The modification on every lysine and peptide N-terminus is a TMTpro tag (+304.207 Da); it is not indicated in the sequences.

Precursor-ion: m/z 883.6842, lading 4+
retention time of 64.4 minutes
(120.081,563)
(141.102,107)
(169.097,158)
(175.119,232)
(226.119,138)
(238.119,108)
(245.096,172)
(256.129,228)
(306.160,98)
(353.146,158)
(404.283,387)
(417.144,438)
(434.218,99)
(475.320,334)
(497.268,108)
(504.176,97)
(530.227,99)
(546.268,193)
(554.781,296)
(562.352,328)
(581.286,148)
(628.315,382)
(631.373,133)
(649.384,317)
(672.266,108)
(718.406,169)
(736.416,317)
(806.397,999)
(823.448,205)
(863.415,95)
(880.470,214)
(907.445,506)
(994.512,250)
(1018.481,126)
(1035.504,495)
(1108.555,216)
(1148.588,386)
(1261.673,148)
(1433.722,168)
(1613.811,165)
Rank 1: VASSSSGNNFLSGSPASPM[Oxidation]GDILQTPQFQMR (very strong, 99%)
Calculated monoisotopic mass: 3530.7095 Da; Protein's organism: Homo sapiens; Residues whose order the peaks leave open: F10-M19, G20-D21, P26-Q27
Assigned peaks: 120.081 [imm F], 141.102 [internal PA-28], 169.097 [internal PA], 175.119 [y1], 226.119 [internal PQ], 238.119 [internal SPA-18], 245.096 [internal PM[Oxidation]], 256.129 [internal SPA], 306.160 [y2], 404.283 [b1], 417.144 [internal PM[Oxidation]GD], 434.218 [y3], 475.320 [b2], 530.227 [internal PM[Oxidation]GDI], 562.352 [b3], 581.286 [y4], 631.373 [b4-18], 649.384 [b4], 718.406 [b5-18], 736.416 [b5], 806.397 [y6], 823.448 [b6], 880.470 [b7], 907.445 [y7], 994.512 [b8], 1018.481 [y8-17], 1035.504 [y8], 1108.555 [b9], 1148.588 [y9], 1261.673 [y10], 1433.722 [y12], 1613.811 [y14-64]

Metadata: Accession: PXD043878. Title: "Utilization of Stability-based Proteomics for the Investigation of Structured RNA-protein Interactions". Sample: Homo sapiens. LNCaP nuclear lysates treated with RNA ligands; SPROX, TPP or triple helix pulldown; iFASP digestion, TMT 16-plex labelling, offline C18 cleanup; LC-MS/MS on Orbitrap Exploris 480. Enzyme: trypsin. The instrument in this experiment was Orbitrap Exploris 480; ions were fragmented by HCD.